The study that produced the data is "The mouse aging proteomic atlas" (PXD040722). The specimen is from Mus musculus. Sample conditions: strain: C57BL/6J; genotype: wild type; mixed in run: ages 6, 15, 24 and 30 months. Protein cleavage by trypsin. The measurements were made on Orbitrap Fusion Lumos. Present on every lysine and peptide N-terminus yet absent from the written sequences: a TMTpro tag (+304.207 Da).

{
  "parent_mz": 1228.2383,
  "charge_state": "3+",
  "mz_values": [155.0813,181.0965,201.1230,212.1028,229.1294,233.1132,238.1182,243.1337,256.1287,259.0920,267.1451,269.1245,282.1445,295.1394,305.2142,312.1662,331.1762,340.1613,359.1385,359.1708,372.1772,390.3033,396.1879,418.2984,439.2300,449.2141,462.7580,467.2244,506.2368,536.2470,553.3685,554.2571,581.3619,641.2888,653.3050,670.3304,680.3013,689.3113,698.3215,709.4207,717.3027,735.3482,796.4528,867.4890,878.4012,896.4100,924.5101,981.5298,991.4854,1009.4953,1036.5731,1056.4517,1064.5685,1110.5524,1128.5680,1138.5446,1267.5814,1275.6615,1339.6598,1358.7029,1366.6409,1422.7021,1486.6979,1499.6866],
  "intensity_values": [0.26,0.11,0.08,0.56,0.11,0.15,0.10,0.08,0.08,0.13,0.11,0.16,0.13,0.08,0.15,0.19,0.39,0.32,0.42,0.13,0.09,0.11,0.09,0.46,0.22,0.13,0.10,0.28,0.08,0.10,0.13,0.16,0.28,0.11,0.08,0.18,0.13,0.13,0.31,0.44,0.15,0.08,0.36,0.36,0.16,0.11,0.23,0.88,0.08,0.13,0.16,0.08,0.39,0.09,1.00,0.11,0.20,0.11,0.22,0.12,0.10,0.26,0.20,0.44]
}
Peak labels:
233.1132 y2 +VD
1499.6866 y16
418.2984 b1 +L
581.3619 b2 +Y
709.4207 b3 +Q
796.4528 b4 +S
867.4890 b5 +A
924.5101 b6 +G
981.5298 b7 +G
1128.5680 b8 +M(+15.99)
1339.6598 b11 +PGG
1486.6979 b12 +M(+15.99)
1064.5685 b8-CH4SO
1110.5524 b8-H2O
1275.6615 b11-CH4SO
1422.7021 b12-CH4SO
390.3033 a1
553.3685 a2
155.0813 int PG
212.1028 int PGG
238.1182 int GPT-H2O
243.1337 int IE
256.1287 int GPT
259.0920 int EE
269.1245 int PGGG
282.1445 int PPS
340.1613 int PGGGA
359.1385 int GGM(+15.99)P
359.1708 int PGGF
372.1772 int IEE
396.1879 int PPSGG
467.2244 int PPSGGA
305.2142 whole tag
Proposed sequence: LYQSAGGM(+15.99)PGGM(+15.99)PGGFPGGGAPPSGGASSGPTIEEVD (90%)
Mods: oxidation on M8 and oxidation on M12; Elemental formula: C151[13C]7H241N39[15N]2O56S2; Calculated monoisotopic mass: 3681.6888 Da; Matched intensity: 68%; Bond coverage: 12 of 36; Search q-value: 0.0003; Taxon: Mus musculus; Neutral mass: 3681.693 Da; Stretches of unproven order: P9-G11, P13-A21, P22-E35, V36-D37